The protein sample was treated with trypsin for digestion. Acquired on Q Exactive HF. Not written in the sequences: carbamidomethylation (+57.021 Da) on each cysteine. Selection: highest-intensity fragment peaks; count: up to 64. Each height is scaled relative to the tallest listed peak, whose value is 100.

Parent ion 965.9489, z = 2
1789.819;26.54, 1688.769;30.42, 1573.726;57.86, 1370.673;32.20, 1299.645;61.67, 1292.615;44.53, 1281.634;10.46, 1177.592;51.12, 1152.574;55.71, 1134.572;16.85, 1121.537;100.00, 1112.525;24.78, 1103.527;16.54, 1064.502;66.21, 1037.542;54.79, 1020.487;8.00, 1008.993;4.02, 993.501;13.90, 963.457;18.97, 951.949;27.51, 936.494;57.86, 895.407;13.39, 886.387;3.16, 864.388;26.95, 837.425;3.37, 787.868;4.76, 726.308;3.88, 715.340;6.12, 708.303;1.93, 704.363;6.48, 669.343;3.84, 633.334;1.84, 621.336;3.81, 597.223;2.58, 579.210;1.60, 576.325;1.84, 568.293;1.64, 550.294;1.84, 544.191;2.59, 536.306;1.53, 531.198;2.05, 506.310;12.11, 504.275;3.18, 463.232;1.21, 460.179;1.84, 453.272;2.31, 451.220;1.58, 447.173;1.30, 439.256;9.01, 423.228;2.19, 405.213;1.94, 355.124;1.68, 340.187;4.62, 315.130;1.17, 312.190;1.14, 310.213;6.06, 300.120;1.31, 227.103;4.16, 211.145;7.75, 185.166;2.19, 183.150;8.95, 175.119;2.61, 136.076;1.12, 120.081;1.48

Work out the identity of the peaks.
175.12 y1 +R, 506.31 y4 +AFL, 621.34 y5 +D, 936.49 y8 +PAF, 1037.54 y9 +T, 1152.57 y10 +D, 1299.65 y11 +F, 1370.67 y12 +A, 447.17 b4, 1134.57 y10-H2O, 1281.63 y11-H2O, 300.12 b3-H2O, 544.19 b5-NH3, 315.13 internal-ENA, 120.08 F immonium

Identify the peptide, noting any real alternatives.
TSEENAFDTPAFDAFLR 99%
Further peaks fit a co-eluting peptide: LVPIVEPEILTDGSHDITVCAEVTER, charge 3, m/z 964.83; its peaks: 310.21 b3, 405.21 y3, 704.36 y6, 864.39 y7, 963.46 y8, 1064.50 y9, 1177.59 y10, 1292.62 y11, 1573.73 y14, 1688.77 y15